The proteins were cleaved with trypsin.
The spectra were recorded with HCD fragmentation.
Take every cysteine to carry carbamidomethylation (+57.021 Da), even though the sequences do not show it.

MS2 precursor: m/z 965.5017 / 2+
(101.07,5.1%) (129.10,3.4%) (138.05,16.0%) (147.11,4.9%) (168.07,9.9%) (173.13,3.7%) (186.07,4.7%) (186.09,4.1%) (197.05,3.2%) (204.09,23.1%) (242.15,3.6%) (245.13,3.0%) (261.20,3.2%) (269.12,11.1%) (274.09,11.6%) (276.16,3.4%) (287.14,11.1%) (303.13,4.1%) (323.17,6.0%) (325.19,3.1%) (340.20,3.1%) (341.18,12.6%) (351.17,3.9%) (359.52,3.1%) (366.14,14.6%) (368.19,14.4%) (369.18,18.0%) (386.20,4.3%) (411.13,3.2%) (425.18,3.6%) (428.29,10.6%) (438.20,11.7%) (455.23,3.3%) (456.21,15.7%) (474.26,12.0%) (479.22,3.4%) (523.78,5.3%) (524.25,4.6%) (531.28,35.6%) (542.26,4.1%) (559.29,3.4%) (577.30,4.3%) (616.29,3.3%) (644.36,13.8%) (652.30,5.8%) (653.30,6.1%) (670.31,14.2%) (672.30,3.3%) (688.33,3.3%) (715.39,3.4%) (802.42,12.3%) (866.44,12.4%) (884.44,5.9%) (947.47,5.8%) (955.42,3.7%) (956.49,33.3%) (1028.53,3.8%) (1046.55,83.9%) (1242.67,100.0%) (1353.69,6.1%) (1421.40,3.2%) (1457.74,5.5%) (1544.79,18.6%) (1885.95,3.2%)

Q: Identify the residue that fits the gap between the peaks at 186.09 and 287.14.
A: It works out to 101.05, which fits threonine (T) (residue mass 101.05).

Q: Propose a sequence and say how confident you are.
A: {"QGTVSSQPVPFSALGPTEK": "almost certain, 99%"}

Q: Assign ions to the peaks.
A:
147.11	y1
276.16	y2
474.26	y4
531.28	y5
644.36	y6
715.39	y7
802.42	y8
1046.55	y10
523.78	y10(2+)
1242.67	y12
1457.74	y14
1544.79	y15
186.09	b2
287.14	b3
386.20	b4
688.33	b7
884.44	b9
129.10	y1-H2O
1028.53	y10-H2O
1353.69	y13-NH3
269.12	b3-H2O
368.19	b4-H2O
369.18	b4-NH3
455.23	b5-H2O
456.21	b5-NH3
542.26	b6-H2O
670.31	b7-H2O
866.44	b9-H2O
101.07	a1
956.49	parent-H2O(2+)
242.15	internal-ALG
303.13	internal-SSQ
325.19	internal-QPV

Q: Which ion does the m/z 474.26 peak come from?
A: m/z: 474.26 | Ion: y4 | Description: the last 4 residues (PTEK), charge 1+

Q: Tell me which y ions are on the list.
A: y1, y2, y4, y5, y6, y7, y8, y10, y12, y14 and y15.